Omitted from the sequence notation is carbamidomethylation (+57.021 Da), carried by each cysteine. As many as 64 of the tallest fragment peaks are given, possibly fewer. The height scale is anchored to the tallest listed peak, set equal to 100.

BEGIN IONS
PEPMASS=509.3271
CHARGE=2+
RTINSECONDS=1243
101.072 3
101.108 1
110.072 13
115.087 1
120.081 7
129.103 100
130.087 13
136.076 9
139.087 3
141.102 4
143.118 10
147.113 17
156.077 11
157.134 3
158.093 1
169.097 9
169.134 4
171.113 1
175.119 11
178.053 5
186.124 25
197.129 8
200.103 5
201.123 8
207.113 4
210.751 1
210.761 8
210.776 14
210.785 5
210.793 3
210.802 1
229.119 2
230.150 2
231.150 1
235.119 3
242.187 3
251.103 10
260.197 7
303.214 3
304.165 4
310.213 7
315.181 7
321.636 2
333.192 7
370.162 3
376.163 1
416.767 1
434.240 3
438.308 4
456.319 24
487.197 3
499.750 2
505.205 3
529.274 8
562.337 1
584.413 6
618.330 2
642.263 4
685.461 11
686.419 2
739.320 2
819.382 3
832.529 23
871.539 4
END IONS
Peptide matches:
1. GKFTKPVLK (99%)
Elemental formula: C49H84N12O11; Intensity explained: 59%; Bond coverage: 6 of 8
Ions assigned: 101.108 = imm(K), 120.081 = imm(F), 129.103 = y1-H2O, 130.087 = y1-NH3, 147.113 = y1, 169.097 = b2-NH3, 186.124 = b2, 242.187 = y2-H2O, 260.197 = y2, 310.213 = internal-PVL, 315.181 = b3-H2O, 333.192 = b3, 416.767 = y7^2+, 434.240 = b4, 438.308 = y4-H2O, 456.319 = y4, 562.337 = b5, 584.413 = y5, 685.461 = y6, 832.529 = y7, 871.539 = b8

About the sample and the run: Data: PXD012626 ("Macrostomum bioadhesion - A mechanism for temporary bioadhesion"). The sample analysed here came from Macrostomum lignano. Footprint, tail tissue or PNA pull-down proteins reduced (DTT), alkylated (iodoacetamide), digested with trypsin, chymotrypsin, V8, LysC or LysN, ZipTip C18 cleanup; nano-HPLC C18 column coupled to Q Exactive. Conditions of this sample: strain: DV1; material: tail tissue; extract: deglycosylated. Cleaved with trypsin. Spectra were acquired by HCD fragmentation; the instrument was Q Exactive.